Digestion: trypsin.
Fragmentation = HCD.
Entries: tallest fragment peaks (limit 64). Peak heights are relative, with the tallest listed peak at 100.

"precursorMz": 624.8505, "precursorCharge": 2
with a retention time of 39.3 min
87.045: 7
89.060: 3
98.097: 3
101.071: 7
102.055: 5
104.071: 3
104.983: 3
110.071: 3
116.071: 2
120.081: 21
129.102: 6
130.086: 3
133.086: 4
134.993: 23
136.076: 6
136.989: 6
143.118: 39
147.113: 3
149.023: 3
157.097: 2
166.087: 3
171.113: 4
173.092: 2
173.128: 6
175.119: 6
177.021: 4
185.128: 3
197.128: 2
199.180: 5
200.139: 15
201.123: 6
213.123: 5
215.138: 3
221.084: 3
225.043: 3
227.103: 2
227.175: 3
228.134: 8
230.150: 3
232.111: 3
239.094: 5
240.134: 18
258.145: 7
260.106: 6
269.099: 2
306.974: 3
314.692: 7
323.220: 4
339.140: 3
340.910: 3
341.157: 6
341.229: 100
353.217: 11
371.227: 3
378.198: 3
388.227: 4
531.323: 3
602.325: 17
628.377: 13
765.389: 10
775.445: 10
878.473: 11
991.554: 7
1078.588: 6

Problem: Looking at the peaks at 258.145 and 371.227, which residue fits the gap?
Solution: The separation is 113.082, consistent with leucine or isoleucine (L/I) at residue mass 113.084.

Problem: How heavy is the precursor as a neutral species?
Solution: The calculation (m/z − 1.00728) × 2 returns 1247.686 Da.

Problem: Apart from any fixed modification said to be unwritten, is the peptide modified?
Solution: Yes, it bears carbamidomethylation on the N-terminus.

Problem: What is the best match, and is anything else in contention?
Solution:
- (+57.02)-LSILYPATTGR | 85%

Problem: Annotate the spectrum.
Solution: 175.119 -> y1 | 602.325 -> y6 | 765.389 -> y7 | 878.473 -> y8 | 991.554 -> y9 | 1078.588 -> y10 | 171.113 -> b1 | 258.145 -> b2 | 371.227 -> b3 | 240.134 -> b2-H2O | 353.217 -> b3-H2O | 143.118 -> a1 | 230.150 -> a2 | 136.076 -> Imm-Y